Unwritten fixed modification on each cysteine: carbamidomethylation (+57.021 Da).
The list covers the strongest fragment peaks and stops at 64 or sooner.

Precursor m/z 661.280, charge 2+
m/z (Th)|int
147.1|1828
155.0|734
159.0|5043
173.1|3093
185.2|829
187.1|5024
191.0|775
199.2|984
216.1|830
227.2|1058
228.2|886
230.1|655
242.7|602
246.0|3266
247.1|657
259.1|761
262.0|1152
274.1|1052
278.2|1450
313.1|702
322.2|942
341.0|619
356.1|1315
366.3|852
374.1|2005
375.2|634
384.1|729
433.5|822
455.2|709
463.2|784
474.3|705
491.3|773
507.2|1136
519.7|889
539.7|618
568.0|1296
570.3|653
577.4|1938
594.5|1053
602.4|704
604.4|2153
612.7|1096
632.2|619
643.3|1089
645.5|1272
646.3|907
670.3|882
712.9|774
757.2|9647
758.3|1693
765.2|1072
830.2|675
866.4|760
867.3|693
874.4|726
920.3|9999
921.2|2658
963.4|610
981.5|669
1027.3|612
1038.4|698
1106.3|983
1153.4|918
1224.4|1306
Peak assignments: {"y1": 147.1, "y2": 278.2, "y4": 507.2, "y5": 670.3, "y6": 757.2, "y7": 920.3, "y8": 1106.3, "b3": 216.1, "b4-H2O": 384.1, "b9-NH3": 1027.3, "a4": 374.1, "W immonium": 159.0, "y6 M+1": 758.3, "y7 M+1": 921.2}
Possible sequences:
1. AGSWYSYNDMK (0.99)
Modifications: none
Formula: C59H80N14O19S
Calculated mass: 1320.5445 Da
Bond coverage: 7 of 10
Precursor neutral mass: 1320.545 Da

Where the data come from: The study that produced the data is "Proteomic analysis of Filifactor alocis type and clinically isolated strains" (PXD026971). The sample analysed here came from Filifactor alocis. Plate-grown cells (FAA, anaerobic, 3 days) suspended in PBS, digested with PreOmics iST kit; nano-LC C18 (EASY-Spray) 110 min gradient, Orbitrap Fusion DDA, HCD ion trap MS/MS; pooled reference sample for Progenesis label-free quantification. Conditions of this sample: material: cells; medium: fastidious anaerobe agar; time: 3 days; extract: tryptic digest (PreOmics iST). enzyme=trypsin. Fragmentation was carried out by HCD, with Orbitrap Fusion as the instrument. Expect fragment mass errors of up to 0.5 m/z.